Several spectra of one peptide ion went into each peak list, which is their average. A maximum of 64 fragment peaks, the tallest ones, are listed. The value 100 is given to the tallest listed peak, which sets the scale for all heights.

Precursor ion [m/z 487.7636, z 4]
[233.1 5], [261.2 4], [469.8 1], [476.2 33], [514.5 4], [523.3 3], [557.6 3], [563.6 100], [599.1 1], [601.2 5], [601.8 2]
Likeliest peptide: FLFDTKEELLTHLWR, 0.90
Elemental formula: C93H138N22O24
Intensity explained: 95%
From protein: Beta-Ala-His dipeptidase (Cndp1, Q66HG3)
Protein positions: 304-318
Assigned peaks: 233.1 (a2); 261.2 (b2); 476.2 (y11+++); 514.5 (y12+++); 523.3 (b4); 563.6 (y13+++); 601.2 (y14+++)

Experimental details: The origin of the sample is Rattus norvegicus. Frag. method: CID. MS2 resolution: low (0.5 m/z tolerance).